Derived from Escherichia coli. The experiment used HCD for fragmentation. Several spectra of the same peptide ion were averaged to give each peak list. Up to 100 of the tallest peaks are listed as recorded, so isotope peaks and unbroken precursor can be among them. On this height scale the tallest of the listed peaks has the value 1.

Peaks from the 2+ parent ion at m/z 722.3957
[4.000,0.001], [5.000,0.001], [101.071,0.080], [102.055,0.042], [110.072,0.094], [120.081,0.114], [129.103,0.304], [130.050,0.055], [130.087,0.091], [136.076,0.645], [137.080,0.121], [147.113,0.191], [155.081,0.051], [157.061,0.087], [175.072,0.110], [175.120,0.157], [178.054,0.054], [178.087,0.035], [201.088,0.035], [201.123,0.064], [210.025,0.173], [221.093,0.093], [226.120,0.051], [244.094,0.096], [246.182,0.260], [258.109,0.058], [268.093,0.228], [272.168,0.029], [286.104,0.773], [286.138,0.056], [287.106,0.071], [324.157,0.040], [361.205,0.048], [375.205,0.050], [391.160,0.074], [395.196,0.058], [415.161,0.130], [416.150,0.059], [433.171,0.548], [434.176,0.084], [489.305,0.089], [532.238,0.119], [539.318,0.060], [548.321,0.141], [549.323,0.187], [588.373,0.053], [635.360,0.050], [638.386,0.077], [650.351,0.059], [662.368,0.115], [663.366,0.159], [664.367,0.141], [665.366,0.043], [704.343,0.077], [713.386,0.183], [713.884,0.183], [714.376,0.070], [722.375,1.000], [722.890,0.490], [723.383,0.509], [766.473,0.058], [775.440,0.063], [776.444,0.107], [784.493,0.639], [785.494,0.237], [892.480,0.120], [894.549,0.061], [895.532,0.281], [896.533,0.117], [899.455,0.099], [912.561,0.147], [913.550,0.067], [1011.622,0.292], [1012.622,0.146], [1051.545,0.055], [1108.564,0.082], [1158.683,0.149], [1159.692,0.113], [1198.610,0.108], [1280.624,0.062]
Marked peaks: 147.113 (y1); 246.182 (y2); 361.205 (y3); 489.305 (y4); 588.373 (y5); 784.493 (y7); 912.561 (y8); 1011.622 (y9); 1158.683 (y10); 286.104 (b2); 433.171 (b3); 532.238 (b4); 1198.610 (b10); 129.103 (y1-H2O); 130.087 (y1-NH3); 766.473 (y7-H2O); 894.549 (y8-H2O); 895.532 (y8-NH3); 635.360 (y11-NH3(2+)); 268.093 (b2-H2O); 415.161 (b3-H2O); 416.150 (b3-NH3); 130.050 (a1); 258.109 (a2); 713.386 (p-H2O(2+)); 713.884 (p-NH3(2+)); 226.120 (int(QP)); 375.205 (int(QFV)); 539.318 (int(PVVKD)); 638.386 (int(PVVKDV)); 101.071 (Imm-Q); 120.081 (Imm-F); 287.106 (b2+i); 434.176 (b3+i); 714.376 (p-NH3(2+)+i); 785.494 (y7+i); 896.533 (y8-NH3+i); 913.550 (y8+i); 1012.622 (y9+i); 1159.692 (y10+i)
Match: (ac)-DQFVQPVVKDVK
Reliability: high, 99%
Formula: C66H106N16O20
Calculated mass: 1442.7769 Da
Intensity explained: 54%
Protein match: Osmotically-inducible putative lipoprotein OsmE (osmE, P0ADB1)
Position in protein: 29-40
Taxon: Escherichia coli